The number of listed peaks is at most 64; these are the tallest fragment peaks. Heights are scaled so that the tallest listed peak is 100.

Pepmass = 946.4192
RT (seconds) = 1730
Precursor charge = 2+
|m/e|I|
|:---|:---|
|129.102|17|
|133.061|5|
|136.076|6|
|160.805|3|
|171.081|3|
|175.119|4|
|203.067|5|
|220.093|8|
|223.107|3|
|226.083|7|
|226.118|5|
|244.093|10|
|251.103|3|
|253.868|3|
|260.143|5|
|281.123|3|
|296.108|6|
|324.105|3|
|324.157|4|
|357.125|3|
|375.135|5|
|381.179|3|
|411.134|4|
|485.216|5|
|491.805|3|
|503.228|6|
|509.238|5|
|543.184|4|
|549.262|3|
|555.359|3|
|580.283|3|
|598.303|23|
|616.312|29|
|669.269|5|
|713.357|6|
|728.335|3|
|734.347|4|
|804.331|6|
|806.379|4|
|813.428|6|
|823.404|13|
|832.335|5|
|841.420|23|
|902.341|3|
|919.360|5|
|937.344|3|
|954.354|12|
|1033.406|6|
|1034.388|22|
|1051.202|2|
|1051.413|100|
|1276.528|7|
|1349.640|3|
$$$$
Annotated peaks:
- 1051.41: y9
- 616.31: b5
- 841.42: b7
- 598.30: b5-H2O
- 1034.39: y9-NH3
- 823.40: b7-H2O
- 954.35: y8
- 244.09: b2
- 220.09: y2
- 1276.53: y11
- 226.08: b2-H2O
- 1033.41: y9-H2O
- 136.08: immonium Y
- 813.43: a7
- 503.23: b4
- 713.36: b6
- 133.06: y1
- 375.14: b3
- 669.27: PPEGQC(cam) internal
- 485.22: b4-H2O
- 260.14: MK internal
- 509.24: PPEGQ internal
- 226.12: PQ internal
- 203.07: y2-NH3
- 324.16: PPE internal
- 411.13: C(cam)YS internal
- 543.18: y4
- 381.18: PPEG internal
- 1349.64: b12
- 937.34: y8-NH3
- 251.10: YS internal
- 357.13: b3-H2O
- 223.11: YS-CO internal
Peptide call: ENMKLPQPPEGQC(cam)YSN
Confidence: 0.99
Lower-ranked matches: n/a
Chemical formula: C79H122N22O28S2; Monoisotopic mass: 1890.8240 Da; Backbone bonds with an ion: 10 of 15; Protein match: Ubiquitin-conjugating enzyme E2 variant 1 (UBE2V1, Q13404); Residues: 132-147; Precursor neutral mass: 1890.824 Da; Order not fixed by the main ion series: E1-N2, P9-Q12, C13-Y14

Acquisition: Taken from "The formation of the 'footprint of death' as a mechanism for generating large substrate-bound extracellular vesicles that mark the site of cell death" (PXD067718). The biological source of the sample is Homo sapiens. Experimental condition: strain: A431; treatment: BH3-mimetic cocktail (ABT-737 plus S63845); dose: 2.5 µM ABT-737, 0.5 µM S63845. The peptides come from proteins digested with trypsin. Fragmentation: HCD; instrument: Orbitrap Eclipse.